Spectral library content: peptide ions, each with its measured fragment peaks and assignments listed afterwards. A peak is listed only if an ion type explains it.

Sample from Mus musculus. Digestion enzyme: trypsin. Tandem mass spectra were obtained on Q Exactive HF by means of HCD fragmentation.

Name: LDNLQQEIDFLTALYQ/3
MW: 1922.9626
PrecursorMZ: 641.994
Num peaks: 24
101.071 159 Q immonium
102.055 173 E immonium
120.081 940 F immonium
130.050 691 y1-NH3
136.076 633 Y immonium
147.076 999 y1
173.092 174 int. TA
229.118 170 b2
235.107 97 int. DF-CO
258.108 97 int. QE
263.103 80 int. DF
268.165 101 int. LTA-H2O
286.176 272 int. LTA
293.113 119 y2-NH3
310.139 545 y2
343.160 287 b3
428.250 130 a4
456.244 129 b4
567.275 139 b5-NH3
584.301 98 b5
712.357 100 b6
824.379 117 b7-NH3
841.404 113 b7
1069.507 127 b9
ID confidence: 99%